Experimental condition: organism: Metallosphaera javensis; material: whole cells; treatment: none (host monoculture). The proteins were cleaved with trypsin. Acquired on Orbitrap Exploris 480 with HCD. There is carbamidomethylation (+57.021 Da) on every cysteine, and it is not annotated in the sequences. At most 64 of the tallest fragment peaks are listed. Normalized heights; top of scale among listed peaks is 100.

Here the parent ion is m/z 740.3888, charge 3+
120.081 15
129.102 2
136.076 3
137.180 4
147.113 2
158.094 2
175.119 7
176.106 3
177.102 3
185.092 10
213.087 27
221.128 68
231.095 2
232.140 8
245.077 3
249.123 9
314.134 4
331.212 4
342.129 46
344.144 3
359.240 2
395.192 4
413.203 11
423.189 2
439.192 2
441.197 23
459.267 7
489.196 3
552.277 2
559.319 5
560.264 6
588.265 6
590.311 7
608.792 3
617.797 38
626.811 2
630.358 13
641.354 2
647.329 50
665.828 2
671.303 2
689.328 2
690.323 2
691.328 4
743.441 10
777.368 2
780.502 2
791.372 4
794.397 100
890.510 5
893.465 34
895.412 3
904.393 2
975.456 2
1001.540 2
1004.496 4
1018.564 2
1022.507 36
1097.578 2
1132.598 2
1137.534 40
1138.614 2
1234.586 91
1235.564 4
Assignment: QNVDLHTPS[Dehydrated]LNQFIAAEAIR, 30%; QNVDLHT[Dehydrated]PSLNQFIAAEAIR, 5%
Peak assignments under the best match: imm F 120.08; y1-NH3 158.09; y1 175.12; y3 359.24; b4-H2O 439.19; b5-H2O 552.28; y5 559.32; y6 630.36; b6-NH3 690.32; y7 743.44; b7-NH3 791.37; y8 890.51; y9-NH3 1001.54; y9 1018.56